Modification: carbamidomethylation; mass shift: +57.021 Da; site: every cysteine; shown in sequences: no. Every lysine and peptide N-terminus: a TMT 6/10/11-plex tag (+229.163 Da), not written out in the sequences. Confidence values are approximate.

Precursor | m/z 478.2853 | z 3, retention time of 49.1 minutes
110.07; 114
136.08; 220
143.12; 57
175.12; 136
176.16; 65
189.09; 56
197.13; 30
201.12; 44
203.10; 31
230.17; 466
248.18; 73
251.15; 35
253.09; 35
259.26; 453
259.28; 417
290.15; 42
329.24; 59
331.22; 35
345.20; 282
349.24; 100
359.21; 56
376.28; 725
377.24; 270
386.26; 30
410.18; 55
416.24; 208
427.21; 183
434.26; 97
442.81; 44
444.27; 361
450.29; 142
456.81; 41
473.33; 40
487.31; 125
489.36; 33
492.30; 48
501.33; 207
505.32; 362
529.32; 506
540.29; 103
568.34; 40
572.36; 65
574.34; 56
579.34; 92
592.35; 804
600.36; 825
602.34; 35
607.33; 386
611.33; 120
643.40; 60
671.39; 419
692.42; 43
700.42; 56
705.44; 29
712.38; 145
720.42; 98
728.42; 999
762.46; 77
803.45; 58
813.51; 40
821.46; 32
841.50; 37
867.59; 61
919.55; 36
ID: EGIAAGLSEK, 99%
Error: +0.1 ppm; Matched intensity: 56%; Cleavages seen: 9 of 9; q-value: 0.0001; Source protein: Aerobic glycerol-3-phosphate dehydrogenase (glpD, P18158); Organism: Bacillus subtilis
Peak labels:
ion	m/z
internal LS	201.12
cleaved tag	230.17
a1	331.22
b1	359.21
y1	376.28
b2	416.24
y2-18	487.31
a3	501.33
y2	505.32
b3	529.32
a4	572.36
y3-18	574.34
y3	592.35
b4	600.36
a5	643.40
b5	671.39
a6	700.42
y4	705.44
b6	728.42
y5	762.46
a7	813.51
b7	841.50

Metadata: The biological source of the sample is Bacillus subtilis PY79. Sample conditions: strain: PY79; material: mature spores; extract: high pH reversed-phase peptide fraction; fraction: 3. The proteins had been digested by trypsin. Analysis was carried out on Orbitrap Fusion.